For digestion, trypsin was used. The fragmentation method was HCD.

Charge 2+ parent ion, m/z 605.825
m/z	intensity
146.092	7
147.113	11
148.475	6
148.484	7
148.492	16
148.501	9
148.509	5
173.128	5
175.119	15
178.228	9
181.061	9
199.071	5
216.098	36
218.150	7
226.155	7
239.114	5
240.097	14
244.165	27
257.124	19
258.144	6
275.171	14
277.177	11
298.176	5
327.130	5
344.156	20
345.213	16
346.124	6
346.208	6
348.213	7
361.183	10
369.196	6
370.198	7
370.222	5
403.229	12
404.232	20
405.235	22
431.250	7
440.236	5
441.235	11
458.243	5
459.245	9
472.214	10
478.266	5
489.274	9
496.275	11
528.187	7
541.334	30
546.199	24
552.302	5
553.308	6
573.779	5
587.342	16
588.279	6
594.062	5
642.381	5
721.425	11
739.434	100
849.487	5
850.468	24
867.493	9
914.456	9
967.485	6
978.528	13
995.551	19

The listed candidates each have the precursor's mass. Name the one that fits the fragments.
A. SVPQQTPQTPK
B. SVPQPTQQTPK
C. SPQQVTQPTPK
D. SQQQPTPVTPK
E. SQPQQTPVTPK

D (SQQQPTPVTPK). Matched b and y ion counts: 4 for A, 4 for B, 4 for C, 13 for D and 8 for E.

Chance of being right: 99%
Fragment assignments: 147.113 [y1] | 244.165 [y2] | 345.213 [y3] | 541.334 [y5] | 642.381 [y6] | 739.434 [y7] | 370.222 [y7++] | 867.493 [y8] | 995.551 [y9] | 216.098 [b2] | 344.156 [b3] | 472.214 [b4] | 967.485 [b9] | 226.155 [y2-H2O] | 721.425 [y7-H2O] | 849.487 [y8-H2O] | 850.468 [y8-NH3] | 978.528 [y9-NH3] | 489.274 [y9-H2O++] | 553.308 [y10-H2O++] | 199.071 [b2-NH3] | 327.130 [b3-NH3] | 257.124 [internal-QQ] | 298.176 [internal-TPV] | 496.275 [internal-PTPVT]